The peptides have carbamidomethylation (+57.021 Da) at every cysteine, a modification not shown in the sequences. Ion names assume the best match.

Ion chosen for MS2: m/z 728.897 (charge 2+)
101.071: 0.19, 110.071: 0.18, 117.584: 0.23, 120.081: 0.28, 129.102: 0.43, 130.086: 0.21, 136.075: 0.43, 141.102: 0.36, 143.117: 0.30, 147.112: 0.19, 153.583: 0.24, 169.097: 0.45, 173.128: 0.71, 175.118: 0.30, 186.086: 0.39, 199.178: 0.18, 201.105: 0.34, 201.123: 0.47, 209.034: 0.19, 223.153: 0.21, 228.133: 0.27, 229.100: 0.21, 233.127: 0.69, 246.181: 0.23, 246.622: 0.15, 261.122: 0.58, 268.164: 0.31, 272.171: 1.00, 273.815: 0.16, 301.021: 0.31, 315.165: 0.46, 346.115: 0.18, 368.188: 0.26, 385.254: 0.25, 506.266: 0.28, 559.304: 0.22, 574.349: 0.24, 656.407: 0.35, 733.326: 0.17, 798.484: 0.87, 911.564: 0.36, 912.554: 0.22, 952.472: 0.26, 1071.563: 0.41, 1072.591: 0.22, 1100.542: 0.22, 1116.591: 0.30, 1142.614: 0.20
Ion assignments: 173.13 a2; 175.12 y1; 201.12 b2; 272.17 y2; 315.17 b3; 346.12 int(NAC); 368.19 b4-H2O; 385.25 y3; 656.41 y6; 798.48 y8; 911.56 y9
Ranked matches:
#1 SINACLAASALIPR (0.99)
Modifications: only the fixed ones
Matched intensity: 33%
From protein: Putative Methyltransferase type 11 (NITMOv2_3380, A0A0K2GGM5)
Species: Nitrospira moscoviensis

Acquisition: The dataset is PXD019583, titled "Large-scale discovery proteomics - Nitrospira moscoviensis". The biological material was derived from Nitrospira moscoviensis. The sample: run type: fraction series; strain: M-1; genome: NZ_CP011801.1; material: cells; medium: NOB mineral salts medium with nitrite; setting: membrane bioreactor, steady state; extract: soluble protein fraction, high pH reversed-phase fractionated; fraction: high pH fraction 7. Digestion enzyme: trypsin. Instrument for these spectra: Q Exactive.